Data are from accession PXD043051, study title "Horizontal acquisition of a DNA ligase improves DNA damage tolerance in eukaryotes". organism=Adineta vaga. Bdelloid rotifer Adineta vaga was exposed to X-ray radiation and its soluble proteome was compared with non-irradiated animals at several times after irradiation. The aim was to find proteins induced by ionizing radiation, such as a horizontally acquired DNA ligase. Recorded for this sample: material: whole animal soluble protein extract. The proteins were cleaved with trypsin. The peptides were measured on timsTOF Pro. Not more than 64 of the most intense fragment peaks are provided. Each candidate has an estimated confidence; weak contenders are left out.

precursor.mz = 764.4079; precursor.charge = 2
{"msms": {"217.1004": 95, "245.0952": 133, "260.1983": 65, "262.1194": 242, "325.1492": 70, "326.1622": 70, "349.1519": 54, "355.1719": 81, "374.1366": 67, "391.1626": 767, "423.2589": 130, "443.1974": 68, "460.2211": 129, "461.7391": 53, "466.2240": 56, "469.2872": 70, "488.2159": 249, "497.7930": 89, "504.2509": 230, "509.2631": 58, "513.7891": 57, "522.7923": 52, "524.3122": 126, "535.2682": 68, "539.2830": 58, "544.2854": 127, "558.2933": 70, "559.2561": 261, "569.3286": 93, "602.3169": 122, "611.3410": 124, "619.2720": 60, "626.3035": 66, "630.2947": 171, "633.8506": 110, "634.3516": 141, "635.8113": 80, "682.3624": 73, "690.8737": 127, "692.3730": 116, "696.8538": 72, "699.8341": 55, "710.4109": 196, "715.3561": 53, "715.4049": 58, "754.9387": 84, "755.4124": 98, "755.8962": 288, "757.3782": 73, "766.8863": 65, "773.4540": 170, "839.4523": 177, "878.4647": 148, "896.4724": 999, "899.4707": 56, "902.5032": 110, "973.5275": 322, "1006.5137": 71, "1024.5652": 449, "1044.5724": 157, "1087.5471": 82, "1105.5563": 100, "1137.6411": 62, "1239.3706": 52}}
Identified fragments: 260.20 is y2 +LK; 423.26 is y3 +Y; 896.47 is y8; 1024.57 is y9 +K; 1137.64 is y10 +I; 569.33 is y10(2+); 633.85 is y11(2+) +E; 690.87 is y12(2+) +N; 262.12 is b2 +FN; 391.16 is b3 +E; 504.25 is b4 +I; 1105.56 is b10; 878.46 is y8-18; 682.36 is y12-17(2+); 245.10 is b2-17; 374.14 is b3-17; 1087.55 is b10-18; 626.30 is b11-17(2+); 755.41 is precursor-18(2+); 755.90 is precursor-17(2+); 634.35 is y11(2+) isotope
Likeliest peptide: FNEIKAEVSSYLK (very high, 99%)
Modified residues: none; Calculated mass: 1526.7981 Da; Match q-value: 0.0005; Residues whose order the peaks leave open: A6-S10, L12-K13